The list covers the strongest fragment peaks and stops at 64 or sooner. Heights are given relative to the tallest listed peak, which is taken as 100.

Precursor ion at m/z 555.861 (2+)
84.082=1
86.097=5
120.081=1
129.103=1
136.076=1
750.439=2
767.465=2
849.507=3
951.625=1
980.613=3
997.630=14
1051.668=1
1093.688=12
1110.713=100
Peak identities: none made
Candidates: none found

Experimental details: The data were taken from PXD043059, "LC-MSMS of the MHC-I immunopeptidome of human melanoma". The sample comes from Homo sapiens. No digest: the peptides were measured without adding a protease. Spectrometer: orbitrap.